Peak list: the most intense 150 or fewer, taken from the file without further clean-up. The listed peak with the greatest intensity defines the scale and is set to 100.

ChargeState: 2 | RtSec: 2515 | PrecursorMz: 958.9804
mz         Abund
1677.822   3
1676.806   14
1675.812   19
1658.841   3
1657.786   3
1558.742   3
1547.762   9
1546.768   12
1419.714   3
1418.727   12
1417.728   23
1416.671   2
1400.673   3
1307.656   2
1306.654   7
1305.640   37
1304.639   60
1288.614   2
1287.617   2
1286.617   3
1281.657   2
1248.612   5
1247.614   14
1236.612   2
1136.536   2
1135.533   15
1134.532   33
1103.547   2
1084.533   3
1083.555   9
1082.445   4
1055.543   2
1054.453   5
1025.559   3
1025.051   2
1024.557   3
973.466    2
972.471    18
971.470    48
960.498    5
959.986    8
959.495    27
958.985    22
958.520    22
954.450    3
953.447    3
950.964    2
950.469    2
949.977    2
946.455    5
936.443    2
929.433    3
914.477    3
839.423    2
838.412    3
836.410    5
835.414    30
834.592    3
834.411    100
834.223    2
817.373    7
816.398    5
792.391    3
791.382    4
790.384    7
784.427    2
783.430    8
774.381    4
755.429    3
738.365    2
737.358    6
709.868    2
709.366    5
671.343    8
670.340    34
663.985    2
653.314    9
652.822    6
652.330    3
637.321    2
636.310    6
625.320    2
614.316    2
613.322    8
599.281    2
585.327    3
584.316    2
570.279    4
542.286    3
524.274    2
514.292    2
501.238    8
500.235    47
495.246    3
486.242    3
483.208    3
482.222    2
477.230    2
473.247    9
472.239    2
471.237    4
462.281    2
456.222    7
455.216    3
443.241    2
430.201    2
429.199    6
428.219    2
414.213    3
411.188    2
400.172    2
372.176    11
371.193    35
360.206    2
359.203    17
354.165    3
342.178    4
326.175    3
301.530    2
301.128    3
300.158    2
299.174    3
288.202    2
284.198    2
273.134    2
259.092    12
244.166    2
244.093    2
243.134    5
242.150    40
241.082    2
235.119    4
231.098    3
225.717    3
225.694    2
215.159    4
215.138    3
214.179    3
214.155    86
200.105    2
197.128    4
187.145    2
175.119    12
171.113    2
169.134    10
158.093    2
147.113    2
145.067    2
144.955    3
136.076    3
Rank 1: (cam)-AIEEIGLYHPTYNPSR
Conf.: 65%
Other contenders: none
Neutral mass: 1915.946 Da
Ions assigned: 136.08 is imm(Y), 158.09 is y1-NH3, 171.11 is int(IG), 175.12 is y1, 214.16 is a2, 215.14 is int(IE-CO), 215.16 is a2 iso1, 231.10 is int(EE-CO), 235.12 is int(HP), 241.08 is int(EE-H2O), 242.15 is b2, 243.13 is int(IE), 259.09 is int(EE), 273.13 is int(YH-CO), 284.20 is int(IGL), 300.16 is int(EIG), 301.13 is int(YH), 342.18 is y3-NH3, 354.17 is int(IEE-H2O), 359.20 is y3, 360.21 is y3 iso1, 371.19 is b3, 372.18 is int(IEE), 414.21 is int(LYH), 429.20 is int(EEIG), 430.20 is int(EEIG) iso1, 456.22 is y4-NH3, 471.24 is int(GLYH), 472.24 is a4, 473.25 is y4, 477.23 is y8-H2O²⁺, 482.22 is b4-H2O, 486.24 is y8²⁺, 500.24 is b4, 501.24 is b4 iso1, 585.33 is a5, 613.32 is b5, 636.31 is y5, 652.33 is b6-H2O, 652.82 is y11²⁺, 670.34 is b6, 671.34 is b6 iso1, 709.37 is y12²⁺, 709.87 is y12²⁺ iso1, 737.36 is y6, 738.37 is y6 iso1, 755.43 is a7, 783.43 is b7, 784.43 is b7 iso1, 816.40 is y7-H2O, 834.41 is y7, 835.41 is y7 iso1, 836.41 is y7 iso2, 838.41 is y14²⁺, 949.98 is precursor-H2O²⁺, 958.99 is precursor²⁺, 959.50 is precursor²⁺ iso1, 971.47 is y8, 972.47 is y8 iso1, 973.47 is y8 iso2, 1083.56 is b9, 1134.53 is y9, 1135.53 is y9 iso1, 1136.54 is y9 iso2, 1247.61 is y10, 1248.61 is y10 iso1, 1281.66 is b11, 1286.62 is y11-H2O, 1287.62 is y11-H2O iso1, 1288.61 is y11-H2O iso2, 1304.64 is y11, 1305.64 is y11 iso1, 1306.65 is y11 iso2, 1307.66 is y11 iso3, 1417.73 is y12, 1418.73 is y12 iso1, 1546.77 is y13, 1547.76 is y13 iso1, 1558.74 is b13, 1657.79 is y14-H2O, 1675.81 is y14, 1676.81 is y14 iso1, 1677.82 is y14 iso2

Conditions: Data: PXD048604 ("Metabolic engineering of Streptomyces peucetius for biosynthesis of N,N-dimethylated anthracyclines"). This one is from Streptomyces peucetius subsp. caesius. The peptides come from proteins digested with trypsin. Spectra were acquired by HCD fragmentation; the instrument was Q Exactive HF.